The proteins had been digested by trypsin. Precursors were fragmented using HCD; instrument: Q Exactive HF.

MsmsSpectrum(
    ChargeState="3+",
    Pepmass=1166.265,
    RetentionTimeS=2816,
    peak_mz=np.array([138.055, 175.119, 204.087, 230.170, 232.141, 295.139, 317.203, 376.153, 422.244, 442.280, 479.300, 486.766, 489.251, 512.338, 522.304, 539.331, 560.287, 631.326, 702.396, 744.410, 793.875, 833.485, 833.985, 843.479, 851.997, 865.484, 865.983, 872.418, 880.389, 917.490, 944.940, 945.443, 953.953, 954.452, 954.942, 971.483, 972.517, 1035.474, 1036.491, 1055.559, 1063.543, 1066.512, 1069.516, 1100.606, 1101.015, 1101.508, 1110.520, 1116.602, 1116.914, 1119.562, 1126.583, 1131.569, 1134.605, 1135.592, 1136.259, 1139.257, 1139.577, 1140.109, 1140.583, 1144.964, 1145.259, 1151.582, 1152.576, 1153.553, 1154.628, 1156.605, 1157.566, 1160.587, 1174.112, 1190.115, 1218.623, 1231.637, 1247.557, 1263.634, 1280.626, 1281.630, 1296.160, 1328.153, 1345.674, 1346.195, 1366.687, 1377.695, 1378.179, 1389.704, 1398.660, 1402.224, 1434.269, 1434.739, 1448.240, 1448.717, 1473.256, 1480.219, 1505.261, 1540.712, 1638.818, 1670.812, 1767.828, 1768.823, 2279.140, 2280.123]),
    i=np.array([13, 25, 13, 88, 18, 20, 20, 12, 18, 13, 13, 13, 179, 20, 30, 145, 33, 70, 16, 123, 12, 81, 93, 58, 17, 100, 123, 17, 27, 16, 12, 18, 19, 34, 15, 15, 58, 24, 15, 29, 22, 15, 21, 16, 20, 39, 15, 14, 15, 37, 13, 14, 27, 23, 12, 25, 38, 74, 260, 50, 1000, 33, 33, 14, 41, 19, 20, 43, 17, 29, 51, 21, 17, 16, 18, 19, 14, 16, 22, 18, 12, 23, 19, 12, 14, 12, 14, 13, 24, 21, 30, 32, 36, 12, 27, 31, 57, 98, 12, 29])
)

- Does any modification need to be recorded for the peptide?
  Yes, record a TMT 6/10/11-plex tag on the N-terminus, oxidation on M9, a TMT 6/10/11-plex tag on K13 and carbamidomethylation on C16.

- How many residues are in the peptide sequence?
  Number of residues: 28.

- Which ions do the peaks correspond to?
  {"175.12": "y1", "230.17": "cleaved tag", "232.14": "y2", "317.20": "b1", "376.15": "int VEM[Oxidation]", "442.28": "y4", "489.25": "b3", "512.34": "int PGK[TMT6plex]", "522.30": "y5-NH3", "539.33": "y5", "560.29": "b4", "631.33": "b5", "702.40": "y6", "744.41": "b6", "843.48": "b7", "865.48": "b13++", "865.98": "b13++ M+1", "917.49": "y8", "972.52": "b8", "1055.56": "b9-CH4SO", "1119.56": "b9", "1131.57": "y18-NH3++", "1151.58": "y10", "1152.58": "y10 M+1", "1154.63": "b10-CH4SO", "1160.59": "precursor-NH3+++", "1218.62": "b10", "1280.63": "y11", "1281.63": "y11 M+1", "1767.83": "y15", "1768.82": "y15 M+1", "2279.14": "y18"}

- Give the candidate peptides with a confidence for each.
  [TMT6plex]-SGDAAIVEM[Oxidation]VPGK[TMT6plex]PMC[Carbamidomethyl]VESFSQYPPLGR (prob. 99%)

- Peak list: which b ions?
  b1, b3, b4, b5, b6, b7, b8, b9, b10 and b13.

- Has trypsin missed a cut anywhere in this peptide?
  Missed cleavages: none.

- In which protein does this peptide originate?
  Elongation factor 1-alpha 2 (Eef1a2, P62632), residues 396 to 423; it is shared, with other genes numbering 1.